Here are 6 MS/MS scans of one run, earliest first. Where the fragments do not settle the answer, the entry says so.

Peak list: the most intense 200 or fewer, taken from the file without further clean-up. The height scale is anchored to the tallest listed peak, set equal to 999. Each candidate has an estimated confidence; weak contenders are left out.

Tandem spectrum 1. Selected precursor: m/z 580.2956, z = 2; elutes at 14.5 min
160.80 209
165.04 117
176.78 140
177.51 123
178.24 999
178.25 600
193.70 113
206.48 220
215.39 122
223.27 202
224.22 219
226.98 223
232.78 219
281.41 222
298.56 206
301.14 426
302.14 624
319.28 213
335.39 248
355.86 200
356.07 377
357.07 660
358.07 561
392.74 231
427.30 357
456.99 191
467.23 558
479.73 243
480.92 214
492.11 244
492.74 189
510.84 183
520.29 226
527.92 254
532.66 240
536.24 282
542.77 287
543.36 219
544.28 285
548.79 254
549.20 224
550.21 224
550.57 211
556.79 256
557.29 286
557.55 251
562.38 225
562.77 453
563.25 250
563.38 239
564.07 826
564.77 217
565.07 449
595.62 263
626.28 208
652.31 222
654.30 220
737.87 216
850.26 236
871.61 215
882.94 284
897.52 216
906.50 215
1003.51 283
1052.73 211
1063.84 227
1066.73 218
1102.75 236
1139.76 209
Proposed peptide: unassigned

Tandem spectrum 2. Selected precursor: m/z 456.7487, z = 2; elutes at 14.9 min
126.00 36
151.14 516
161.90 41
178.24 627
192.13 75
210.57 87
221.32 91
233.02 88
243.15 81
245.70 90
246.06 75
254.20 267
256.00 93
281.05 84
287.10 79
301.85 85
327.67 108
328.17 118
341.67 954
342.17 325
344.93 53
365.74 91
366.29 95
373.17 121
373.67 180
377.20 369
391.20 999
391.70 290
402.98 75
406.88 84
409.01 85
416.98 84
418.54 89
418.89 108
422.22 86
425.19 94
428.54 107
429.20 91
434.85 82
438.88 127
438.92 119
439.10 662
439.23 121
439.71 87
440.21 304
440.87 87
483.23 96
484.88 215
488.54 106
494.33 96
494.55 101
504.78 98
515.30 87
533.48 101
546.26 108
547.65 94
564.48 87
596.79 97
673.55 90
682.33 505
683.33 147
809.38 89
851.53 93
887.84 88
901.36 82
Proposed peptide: no confident match

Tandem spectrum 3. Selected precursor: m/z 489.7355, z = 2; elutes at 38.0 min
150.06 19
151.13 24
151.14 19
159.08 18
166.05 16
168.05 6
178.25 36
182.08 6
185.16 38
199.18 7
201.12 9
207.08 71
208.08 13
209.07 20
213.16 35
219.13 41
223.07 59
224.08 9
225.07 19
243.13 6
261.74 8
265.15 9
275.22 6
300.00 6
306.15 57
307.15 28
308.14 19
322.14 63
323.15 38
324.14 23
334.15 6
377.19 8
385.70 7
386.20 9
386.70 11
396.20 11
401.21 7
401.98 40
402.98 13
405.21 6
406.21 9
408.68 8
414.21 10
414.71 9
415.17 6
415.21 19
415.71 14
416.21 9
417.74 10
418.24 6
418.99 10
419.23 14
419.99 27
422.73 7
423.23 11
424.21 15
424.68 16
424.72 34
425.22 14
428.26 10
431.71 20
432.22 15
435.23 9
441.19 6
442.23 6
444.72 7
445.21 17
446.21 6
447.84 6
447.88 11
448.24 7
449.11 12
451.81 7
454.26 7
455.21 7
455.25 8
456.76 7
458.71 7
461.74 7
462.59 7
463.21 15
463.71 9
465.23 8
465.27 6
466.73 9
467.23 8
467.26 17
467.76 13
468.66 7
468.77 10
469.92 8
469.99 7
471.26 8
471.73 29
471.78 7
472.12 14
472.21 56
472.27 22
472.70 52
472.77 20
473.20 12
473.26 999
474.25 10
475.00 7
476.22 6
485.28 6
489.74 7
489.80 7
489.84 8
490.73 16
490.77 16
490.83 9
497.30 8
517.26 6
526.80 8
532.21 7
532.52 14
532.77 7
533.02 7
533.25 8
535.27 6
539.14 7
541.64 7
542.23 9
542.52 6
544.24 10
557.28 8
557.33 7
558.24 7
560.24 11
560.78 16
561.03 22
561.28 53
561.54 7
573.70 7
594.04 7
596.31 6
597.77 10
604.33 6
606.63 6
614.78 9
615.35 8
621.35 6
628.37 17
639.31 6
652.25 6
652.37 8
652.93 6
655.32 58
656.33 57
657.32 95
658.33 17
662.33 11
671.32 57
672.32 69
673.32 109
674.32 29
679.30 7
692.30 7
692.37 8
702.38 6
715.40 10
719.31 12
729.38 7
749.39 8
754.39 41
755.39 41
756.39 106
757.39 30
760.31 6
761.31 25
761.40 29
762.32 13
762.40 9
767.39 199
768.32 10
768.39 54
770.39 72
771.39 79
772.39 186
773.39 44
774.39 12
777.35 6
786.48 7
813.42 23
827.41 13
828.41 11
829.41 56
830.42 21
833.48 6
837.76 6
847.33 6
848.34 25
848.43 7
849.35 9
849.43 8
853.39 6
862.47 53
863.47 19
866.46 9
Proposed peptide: unassigned

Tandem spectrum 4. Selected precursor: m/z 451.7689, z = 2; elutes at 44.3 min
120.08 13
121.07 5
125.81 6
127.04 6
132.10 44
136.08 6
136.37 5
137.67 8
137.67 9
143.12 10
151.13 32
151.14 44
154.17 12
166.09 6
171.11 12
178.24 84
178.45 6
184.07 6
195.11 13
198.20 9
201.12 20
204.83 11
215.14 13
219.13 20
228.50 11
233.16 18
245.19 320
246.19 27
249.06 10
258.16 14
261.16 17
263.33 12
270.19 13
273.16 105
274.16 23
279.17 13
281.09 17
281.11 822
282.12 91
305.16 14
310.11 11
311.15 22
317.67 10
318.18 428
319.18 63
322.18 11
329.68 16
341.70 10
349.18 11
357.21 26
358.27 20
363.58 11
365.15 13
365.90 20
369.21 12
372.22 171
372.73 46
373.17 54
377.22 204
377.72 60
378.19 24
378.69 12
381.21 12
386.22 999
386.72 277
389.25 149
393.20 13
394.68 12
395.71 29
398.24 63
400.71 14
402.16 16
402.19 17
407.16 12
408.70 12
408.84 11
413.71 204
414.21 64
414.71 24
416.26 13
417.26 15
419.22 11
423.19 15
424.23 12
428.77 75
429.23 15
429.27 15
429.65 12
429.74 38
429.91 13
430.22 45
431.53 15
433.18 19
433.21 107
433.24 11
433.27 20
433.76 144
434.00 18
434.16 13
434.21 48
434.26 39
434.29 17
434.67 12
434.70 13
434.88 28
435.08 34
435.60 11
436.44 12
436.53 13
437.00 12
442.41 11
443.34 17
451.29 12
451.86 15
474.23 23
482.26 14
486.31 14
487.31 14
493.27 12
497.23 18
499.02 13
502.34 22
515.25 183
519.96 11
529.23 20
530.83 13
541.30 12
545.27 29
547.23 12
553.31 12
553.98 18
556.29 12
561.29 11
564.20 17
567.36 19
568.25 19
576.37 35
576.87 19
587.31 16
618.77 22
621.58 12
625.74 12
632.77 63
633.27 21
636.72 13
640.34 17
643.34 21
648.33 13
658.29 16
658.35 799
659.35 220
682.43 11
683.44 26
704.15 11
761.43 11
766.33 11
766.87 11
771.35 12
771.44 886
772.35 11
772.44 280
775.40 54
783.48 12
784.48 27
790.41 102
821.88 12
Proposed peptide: TRTDAILL, 0.80; or anything else, 0.20
Matched peaks:
* 132.10 = y1
* 245.19 = y2
* 358.27 = y3
* 258.16 = b2
* 474.23 = b4
* 545.27 = b5
* 658.35 = b6
* 329.68 = b6^2
* 771.44 = b7
* 386.22 = b7^2
* 783.48 = y7-H2O
* 640.34 = b6-H2O
* 377.22 = b7-H2O^2
* 246.19 = y2+i
* 377.72 = b7-H2O^2+i
* 386.72 = b7^2+i
* 659.35 = b6+i
* 772.44 = b7+i

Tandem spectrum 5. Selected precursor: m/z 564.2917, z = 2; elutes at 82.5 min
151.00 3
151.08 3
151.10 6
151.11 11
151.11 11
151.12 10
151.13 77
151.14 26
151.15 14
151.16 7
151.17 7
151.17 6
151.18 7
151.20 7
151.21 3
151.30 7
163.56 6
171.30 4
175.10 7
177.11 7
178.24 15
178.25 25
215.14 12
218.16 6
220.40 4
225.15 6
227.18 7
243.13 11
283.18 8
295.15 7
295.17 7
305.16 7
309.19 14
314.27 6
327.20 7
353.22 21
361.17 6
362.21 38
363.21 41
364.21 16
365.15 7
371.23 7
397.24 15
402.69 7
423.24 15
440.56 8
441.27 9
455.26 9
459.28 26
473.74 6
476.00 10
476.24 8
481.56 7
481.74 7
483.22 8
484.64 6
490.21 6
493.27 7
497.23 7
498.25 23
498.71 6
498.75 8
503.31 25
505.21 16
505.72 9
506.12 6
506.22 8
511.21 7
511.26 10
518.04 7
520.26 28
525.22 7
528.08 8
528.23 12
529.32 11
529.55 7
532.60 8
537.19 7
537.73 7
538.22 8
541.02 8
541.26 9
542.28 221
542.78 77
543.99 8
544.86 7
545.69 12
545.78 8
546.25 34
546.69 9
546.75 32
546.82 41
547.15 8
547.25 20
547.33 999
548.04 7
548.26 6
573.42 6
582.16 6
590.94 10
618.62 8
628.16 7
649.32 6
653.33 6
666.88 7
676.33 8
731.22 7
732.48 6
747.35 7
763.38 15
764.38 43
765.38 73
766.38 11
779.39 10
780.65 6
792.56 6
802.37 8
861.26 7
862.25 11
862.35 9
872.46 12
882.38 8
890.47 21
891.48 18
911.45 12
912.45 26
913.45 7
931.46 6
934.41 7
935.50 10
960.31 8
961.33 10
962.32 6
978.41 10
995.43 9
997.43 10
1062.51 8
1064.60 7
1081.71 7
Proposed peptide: none found

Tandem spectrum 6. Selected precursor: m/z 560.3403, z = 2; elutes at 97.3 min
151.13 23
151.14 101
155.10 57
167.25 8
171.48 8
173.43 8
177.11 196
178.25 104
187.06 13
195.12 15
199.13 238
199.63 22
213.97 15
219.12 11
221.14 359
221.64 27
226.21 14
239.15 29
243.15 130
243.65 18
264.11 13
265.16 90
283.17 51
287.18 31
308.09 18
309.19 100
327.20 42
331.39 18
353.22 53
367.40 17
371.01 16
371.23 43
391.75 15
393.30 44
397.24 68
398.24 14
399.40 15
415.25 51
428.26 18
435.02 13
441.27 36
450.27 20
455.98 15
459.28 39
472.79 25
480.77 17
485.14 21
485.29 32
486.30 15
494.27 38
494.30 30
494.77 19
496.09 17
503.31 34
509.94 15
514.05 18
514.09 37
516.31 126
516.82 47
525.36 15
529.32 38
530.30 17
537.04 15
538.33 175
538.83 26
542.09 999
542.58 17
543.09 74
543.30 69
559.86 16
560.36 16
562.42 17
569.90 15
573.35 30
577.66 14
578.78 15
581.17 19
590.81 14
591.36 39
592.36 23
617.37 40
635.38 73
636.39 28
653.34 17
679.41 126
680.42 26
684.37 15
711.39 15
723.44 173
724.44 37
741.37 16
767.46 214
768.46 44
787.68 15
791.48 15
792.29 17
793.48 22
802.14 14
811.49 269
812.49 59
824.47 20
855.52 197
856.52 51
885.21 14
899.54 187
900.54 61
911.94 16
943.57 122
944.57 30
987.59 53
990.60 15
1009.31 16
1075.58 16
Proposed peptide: no reliable match

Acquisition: The material is from Homo sapiens. The sample: material: CD34-enriched hematopoietic progenitor cells from mobilized blood; clinical group: benign (no hematological malignancy); extract: HLA class I peptides (W6/32 immunoaffinity); method: nano-LC-MS/MS, Orbitrap Fusion Lumos, CID, positive. No enzymatic digestion preceded the measurement of these peptides. The fragmentation method was CID.